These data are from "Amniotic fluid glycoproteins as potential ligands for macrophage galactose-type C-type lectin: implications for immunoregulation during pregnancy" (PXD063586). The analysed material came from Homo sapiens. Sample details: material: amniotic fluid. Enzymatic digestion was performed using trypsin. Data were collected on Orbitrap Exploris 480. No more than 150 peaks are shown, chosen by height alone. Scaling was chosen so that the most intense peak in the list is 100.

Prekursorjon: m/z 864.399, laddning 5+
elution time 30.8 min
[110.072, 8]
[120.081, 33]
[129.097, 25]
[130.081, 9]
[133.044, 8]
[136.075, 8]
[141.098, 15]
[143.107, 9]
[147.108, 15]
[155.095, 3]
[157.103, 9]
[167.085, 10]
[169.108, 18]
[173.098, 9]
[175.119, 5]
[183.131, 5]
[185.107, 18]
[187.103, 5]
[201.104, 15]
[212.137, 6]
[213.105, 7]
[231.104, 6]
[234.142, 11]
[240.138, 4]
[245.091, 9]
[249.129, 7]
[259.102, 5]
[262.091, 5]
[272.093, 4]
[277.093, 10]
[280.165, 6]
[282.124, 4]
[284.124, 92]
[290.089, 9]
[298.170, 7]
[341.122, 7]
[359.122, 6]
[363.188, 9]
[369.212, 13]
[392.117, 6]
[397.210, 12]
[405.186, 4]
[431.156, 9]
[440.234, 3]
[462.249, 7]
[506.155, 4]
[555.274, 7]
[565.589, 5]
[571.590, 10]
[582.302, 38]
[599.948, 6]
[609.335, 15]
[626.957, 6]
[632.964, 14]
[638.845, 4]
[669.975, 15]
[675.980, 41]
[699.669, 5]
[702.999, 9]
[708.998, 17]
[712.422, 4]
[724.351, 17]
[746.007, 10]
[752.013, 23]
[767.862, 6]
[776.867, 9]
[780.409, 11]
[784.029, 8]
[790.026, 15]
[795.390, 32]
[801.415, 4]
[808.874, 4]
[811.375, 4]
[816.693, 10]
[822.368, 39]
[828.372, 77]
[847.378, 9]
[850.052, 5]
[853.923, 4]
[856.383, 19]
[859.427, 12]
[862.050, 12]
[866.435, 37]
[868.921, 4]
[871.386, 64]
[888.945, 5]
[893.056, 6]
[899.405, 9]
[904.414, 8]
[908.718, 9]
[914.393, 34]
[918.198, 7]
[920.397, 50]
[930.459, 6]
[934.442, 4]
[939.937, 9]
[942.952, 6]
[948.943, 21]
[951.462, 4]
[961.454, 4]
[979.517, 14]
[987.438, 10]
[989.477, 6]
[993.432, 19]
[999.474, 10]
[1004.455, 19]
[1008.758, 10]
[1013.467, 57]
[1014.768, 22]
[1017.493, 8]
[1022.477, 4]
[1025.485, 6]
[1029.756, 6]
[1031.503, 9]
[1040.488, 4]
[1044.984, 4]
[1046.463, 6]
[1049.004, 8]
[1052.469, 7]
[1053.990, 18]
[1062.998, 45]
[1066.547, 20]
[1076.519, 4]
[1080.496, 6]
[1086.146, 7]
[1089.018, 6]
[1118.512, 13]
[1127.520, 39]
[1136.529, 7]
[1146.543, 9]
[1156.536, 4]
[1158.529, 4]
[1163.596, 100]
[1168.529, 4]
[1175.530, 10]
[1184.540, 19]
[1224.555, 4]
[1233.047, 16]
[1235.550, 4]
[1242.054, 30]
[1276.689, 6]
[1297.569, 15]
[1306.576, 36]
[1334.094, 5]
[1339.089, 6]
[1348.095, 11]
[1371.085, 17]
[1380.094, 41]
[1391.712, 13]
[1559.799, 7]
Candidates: no confident match